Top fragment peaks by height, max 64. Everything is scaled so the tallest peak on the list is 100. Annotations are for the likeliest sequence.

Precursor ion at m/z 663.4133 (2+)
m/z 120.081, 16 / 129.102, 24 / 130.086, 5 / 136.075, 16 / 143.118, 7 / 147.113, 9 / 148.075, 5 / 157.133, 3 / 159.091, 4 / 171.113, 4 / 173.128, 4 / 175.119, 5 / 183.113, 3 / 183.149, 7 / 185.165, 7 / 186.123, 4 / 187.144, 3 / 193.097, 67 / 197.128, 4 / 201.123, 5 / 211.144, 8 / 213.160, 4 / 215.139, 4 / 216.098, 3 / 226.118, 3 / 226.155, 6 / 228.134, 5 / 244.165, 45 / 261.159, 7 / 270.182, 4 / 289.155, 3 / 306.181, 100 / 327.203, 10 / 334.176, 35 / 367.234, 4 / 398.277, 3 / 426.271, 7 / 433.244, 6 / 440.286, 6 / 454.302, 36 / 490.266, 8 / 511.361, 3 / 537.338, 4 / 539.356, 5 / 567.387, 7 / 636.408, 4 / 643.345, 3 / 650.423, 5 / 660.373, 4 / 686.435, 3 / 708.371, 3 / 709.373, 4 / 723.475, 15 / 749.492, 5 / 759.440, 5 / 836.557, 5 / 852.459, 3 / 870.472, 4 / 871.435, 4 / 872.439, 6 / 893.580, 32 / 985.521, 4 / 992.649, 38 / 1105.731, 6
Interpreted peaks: 147.113 (y1) | 244.165 (y2) | 454.302 (y4) | 567.387 (y5) | 723.475 (y7) | 836.557 (y8) | 893.580 (y9) | 992.649 (y10) | 1105.731 (y11) | 334.176 (b2) | 433.244 (b3) | 490.266 (b4) | 660.373 (b6) | 759.440 (b7) | 129.102 (y1-H2O) | 130.086 (y1-NH3) | 226.155 (y2-H2O) | 193.097 (a1) | 306.181 (a2) | 143.118 (GL-CO internal) | 171.113 (GL internal) | 183.149 (IP-CO internal) | 185.165 (LV-CO internal) | 211.144 (IP internal) | 213.160 (LV internal) | 228.134 (GLG internal) | 270.182 (LVG internal) | 327.203 (VGLG internal) | 367.234 (GVIP internal) | 136.075 (Y immonium)
Rank 1: (cam)-YLVGLGVIPIPK
Posterior probability: 85%
Mods: carbamidomethylation on the N-terminus
Theoretical neutral mass: 1324.8119 Da
Explained intensity: 78%
Backbone bonds with an ion: 10 of 11
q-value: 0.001
Protein match: RH46018p (Ar2, Q8SXE8)
Residues: 251-262
Protein's organism: Drosophila melanogaster
Measured neutral mass: 1324.812 Da
Stretches of unproven order: P9-I10

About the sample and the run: The sample comes from Drosophila melanogaster. Sample conditions: material: ovary; genotype: transgenic Zucchini-TurboID; treatment: bait: Zucchini-TurboID; extract: streptavidin-enriched biotinylated peptides. Peptides were generated by digestion with trypsin. These are HCD spectra acquired on Orbitrap Eclipse.